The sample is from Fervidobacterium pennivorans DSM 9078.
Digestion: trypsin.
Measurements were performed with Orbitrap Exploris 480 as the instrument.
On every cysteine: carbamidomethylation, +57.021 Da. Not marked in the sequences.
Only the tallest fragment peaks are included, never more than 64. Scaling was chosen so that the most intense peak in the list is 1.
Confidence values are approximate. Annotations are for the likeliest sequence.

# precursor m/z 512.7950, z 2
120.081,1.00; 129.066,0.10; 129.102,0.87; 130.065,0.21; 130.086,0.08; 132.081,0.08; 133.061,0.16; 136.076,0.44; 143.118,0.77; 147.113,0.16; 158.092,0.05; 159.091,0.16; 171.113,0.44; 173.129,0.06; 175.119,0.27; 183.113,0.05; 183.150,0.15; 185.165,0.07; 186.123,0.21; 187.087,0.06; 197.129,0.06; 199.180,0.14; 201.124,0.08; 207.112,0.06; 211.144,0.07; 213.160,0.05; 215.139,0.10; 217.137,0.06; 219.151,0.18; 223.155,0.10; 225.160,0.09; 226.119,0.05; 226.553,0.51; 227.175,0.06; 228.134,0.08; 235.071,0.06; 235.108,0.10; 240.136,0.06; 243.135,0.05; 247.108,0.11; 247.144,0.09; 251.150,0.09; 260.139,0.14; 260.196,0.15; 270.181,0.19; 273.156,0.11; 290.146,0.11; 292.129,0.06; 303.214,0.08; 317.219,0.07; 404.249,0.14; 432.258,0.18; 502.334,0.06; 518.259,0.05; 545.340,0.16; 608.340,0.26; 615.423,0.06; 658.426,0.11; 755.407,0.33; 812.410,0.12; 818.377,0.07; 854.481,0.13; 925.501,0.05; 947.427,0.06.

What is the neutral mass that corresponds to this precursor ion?
A neutral mass of 1023.575 Da follows from (m/z − 1.00728) × 2.

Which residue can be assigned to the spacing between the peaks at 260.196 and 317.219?
The match is glycine (G): gap 57.023, residue mass 57.021.

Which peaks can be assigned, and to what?
y2 at 260.20; y3 at 317.22; y4 at 404.25; y6 at 608.34; y7 at 755.41; y8 at 854.48; b2 at 171.11; b3 at 270.18; a2 at 143.12; SGK internal at 273.16; GFS internal at 292.13; imm. F at 120.08

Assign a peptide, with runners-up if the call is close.
GIVFGFSGKL 99%

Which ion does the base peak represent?
m/z 120.081 is labelled imm. F, which refers to the immonium ion of phenylalanine.

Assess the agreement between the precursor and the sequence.
The calculated value is m/z 512.7949, and the resulting error is +0.1 ppm.

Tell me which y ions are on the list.
y2, y3, y4, y6, y7 and y8.

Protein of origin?
Outer membrane protein beta-barrel domain-containing protein (Ferpe_1816, H9UEC4), residues 134 to 143.